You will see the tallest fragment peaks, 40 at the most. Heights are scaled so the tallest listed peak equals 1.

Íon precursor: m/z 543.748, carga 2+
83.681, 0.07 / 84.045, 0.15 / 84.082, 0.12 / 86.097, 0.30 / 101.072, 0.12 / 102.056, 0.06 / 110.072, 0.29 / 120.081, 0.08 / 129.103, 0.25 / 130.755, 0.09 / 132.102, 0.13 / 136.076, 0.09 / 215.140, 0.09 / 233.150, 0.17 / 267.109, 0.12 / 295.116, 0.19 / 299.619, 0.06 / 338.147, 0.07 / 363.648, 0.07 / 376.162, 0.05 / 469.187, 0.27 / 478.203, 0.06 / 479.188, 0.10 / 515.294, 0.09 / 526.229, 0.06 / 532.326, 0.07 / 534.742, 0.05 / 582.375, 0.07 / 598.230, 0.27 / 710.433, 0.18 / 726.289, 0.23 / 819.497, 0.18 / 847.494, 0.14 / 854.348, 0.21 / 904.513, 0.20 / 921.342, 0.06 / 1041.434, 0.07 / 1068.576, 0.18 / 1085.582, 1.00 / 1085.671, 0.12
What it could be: {"HEAMEQQTI": "99%"}
Order not shown by the fragments: H1-E2
Fragment matches:
84.045,imm(E-H2O)
86.097,imm(L/I)
101.072,imm(Q)
102.056,imm(E)
110.072,imm(H)
132.102,y1
215.140,y2-H2O
233.150,y2
267.109,b2
299.619,b5(2+)
338.147,b3
363.648,b6(2+)
469.187,b4
478.203,b8(2+)
534.742,parent-H2O(2+)
598.230,b5
726.289,b6
854.348,b7

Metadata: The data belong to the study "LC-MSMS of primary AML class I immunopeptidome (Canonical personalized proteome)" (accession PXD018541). The sample material stems from Homo sapiens. Conditions of this sample: material: xenograft tumor from NSG mouse; clinical group: acute myeloid leukemia; extract: MHC class I peptides. No protease digestion was performed before the peptides were measured. Tandem mass spectra were obtained on Q Exactive HF.